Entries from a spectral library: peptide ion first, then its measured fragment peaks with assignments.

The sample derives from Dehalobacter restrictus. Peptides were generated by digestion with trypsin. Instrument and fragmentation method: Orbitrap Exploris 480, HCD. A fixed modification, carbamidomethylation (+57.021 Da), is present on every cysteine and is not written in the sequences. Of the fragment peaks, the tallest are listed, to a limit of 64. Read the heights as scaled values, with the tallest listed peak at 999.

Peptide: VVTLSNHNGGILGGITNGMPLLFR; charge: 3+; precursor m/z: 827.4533
-----
143.118; 76 <int. GI-CO>
171.113; 57 <int. GI>
171.149; 343 <a2>
175.119; 135 <y1>
183.149; 57 <int. PL-CO>
187.144; 37 <int. TL-CO>
197.129; 49 <int. TL-H2O>
199.144; 208 <b2>
200.138; 38
211.144; 94 <int. PL>
215.139; 44 <int. TL>
216.098; 59 <int. TN>
228.135; 92 <int. GGI>
273.120; 123 <int. TNG>
282.182; 54 <b3-H2O>
300.192; 94 <b3>
311.135; 52
313.224; 61
322.187; 115 <y2>
323.209; 76 <y5++>
324.228; 71 <int. PLL>
329.182; 57 <int. ITN>
435.271; 71 <y3>
490.252; 44 <b10++>
532.795; 69
548.355; 45 <y4>
628.382; 72 <y5-NH3>
645.408; 999 <y5>
680.311; 49
751.409; 62 <b7>
776.448; 139 <y6>
781.357; 70
793.395; 47
833.470; 464 <y7>
852.953; 59 <b18++>
865.452; 70 <b8>
866.450; 79
894.441; 101
922.474; 36 <b9>
930.486; 70 <y8-NH3>
947.512; 478 <y8>
962.473; 49 <b10-NH3>
979.495; 379 <b10>
1007.525; 59
1031.535; 143 <y9-NH3>
1047.558; 36
1048.560; 865 <y9>
1059.548; 38
1064.581; 131 <a11>
1075.556; 63 <b11-NH3>
1092.579; 459 <b11>
1121.569; 78
1133.102; 36 <y22-NH3++>
1161.648; 69 <y10>
1205.664; 165 <b12>
1218.667; 111 <y11>
1220.657; 36
1231.640; 81
1258.662; 80 <y12-NH3>
1262.685; 68 <b13>
1275.688; 306 <y12>
1319.706; 276 <b14>
1388.773; 53 <y13>
1432.790; 53 <b15>
-----
Est. probability: 99%